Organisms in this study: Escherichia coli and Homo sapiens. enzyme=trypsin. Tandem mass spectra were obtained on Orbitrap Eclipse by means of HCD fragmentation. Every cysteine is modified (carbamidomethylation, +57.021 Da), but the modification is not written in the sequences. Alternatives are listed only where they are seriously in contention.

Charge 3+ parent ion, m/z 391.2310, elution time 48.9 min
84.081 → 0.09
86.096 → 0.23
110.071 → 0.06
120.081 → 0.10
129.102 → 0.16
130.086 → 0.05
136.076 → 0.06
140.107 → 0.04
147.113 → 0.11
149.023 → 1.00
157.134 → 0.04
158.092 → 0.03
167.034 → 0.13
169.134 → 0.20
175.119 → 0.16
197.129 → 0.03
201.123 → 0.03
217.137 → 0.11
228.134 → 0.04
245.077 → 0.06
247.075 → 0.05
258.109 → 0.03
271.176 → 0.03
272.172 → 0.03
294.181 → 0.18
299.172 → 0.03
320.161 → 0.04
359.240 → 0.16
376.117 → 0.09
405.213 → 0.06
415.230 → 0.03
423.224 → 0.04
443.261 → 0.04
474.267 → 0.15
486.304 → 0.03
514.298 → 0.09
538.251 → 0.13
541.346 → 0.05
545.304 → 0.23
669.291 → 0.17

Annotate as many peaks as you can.
175.119	y1 +R
359.240	y3 +AI
474.267	y4 +D
545.304	y5 +A
443.261	b5
514.298	b6 +A
158.092	y1-NH3
271.176	y2-NH3
486.304	a6
228.134	internal-GAV
258.109	internal-ADA
299.172	internal-GAVA
84.081	K-NH3 immonium
86.096	L/I immonium

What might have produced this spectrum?
- SKGAVAIADAIR	high

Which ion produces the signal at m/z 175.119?
m/z: 175.119 | Ion: y1 | Description: the last residue (R), charge 1+

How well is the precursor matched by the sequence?
Using the theoretical m/z of 391.2313, one obtains an error of -0.8 ppm.

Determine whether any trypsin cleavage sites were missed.
The peptide has 1, after K2.

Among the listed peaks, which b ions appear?
b5 and b6.